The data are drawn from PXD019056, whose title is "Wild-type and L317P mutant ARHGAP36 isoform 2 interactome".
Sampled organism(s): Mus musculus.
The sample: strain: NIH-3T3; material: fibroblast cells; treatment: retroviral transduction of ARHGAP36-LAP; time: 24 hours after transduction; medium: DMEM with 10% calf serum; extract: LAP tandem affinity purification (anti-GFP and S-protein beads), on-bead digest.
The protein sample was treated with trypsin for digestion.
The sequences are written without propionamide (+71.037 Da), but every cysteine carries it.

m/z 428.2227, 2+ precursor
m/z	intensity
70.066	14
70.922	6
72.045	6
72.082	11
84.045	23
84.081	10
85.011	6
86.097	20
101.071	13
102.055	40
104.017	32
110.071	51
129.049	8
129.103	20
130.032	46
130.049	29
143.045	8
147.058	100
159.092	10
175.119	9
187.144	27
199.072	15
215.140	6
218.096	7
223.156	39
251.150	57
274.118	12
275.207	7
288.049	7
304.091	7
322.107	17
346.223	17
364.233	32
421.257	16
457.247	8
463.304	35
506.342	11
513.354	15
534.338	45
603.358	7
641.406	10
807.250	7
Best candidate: HIIVACE
Probability: 85%
Next best: other (prob. 15%)
Elemental formula: C37H62N10O11S
Precursor mass error: -1.4 ppm
Specificity: one end was not made by the enzyme
Stretches of unproven order: H1-I2, C6-E7
Explained peaks:
y2 +CE: 322.107
b2 +HI: 251.150
b3 +I: 364.233
b4 +V: 463.304
b5 +A: 534.338
y1-H2O: 130.049
y2-H2O: 304.091
b3-H2O: 346.223
a2: 223.156
a5: 506.342
Imm-V: 72.082
Imm-E-H2O: 84.045
Imm-L/I: 86.097
Imm-E: 102.055
Imm-H: 110.071